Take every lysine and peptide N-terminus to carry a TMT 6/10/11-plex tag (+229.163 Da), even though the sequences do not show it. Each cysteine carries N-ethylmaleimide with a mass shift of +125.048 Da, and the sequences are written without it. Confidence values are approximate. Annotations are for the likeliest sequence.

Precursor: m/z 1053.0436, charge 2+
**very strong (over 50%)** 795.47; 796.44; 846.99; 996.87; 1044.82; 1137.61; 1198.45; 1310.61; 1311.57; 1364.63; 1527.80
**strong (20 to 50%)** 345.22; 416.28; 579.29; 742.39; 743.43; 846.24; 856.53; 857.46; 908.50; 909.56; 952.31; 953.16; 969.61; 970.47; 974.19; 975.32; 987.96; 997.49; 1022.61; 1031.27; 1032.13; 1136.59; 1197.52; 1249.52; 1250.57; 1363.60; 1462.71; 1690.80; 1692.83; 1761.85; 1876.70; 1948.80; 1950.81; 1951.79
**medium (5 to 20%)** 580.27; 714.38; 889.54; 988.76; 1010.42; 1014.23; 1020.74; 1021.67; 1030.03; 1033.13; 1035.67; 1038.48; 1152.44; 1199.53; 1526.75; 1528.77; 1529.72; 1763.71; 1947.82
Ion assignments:
* 795.47 = y7+
* 908.50 = y8+
* 1136.59 = y9+
* 1249.52 = y10+
* 1363.60 = y11+
* 1526.75 = y12+
* 345.22 = b1+
* 416.28 = b2+
* 579.29 = b3+
* 742.39 = b4+
* 856.53 = b5+
* 969.61 = b6+
* 1197.52 = b7+
* 1310.61 = b8+
* 714.38 = a4+
* 796.44 = y7+ isotope
* 857.46 = b5+ isotope
First choice: DAYYNLCLPQRPNAL, 99%
PTMs: only the fixed ones | Share of listed intensity explained: 29% | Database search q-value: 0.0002 | From protein: Ufm1-specific protease 2 (Ufsp2, Q99K23) | Protein positions: 447-461 | Protein's organism: Mus musculus | Stretches of unproven order: P9-L15

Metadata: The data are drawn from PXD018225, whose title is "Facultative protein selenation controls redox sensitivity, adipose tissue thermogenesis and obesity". Taxonomy: Mus musculus. Proteolysis: trypsin. Instrument: LTQ Orbitrap Velos, CID. Fragment tolerance: 0.5 m/z.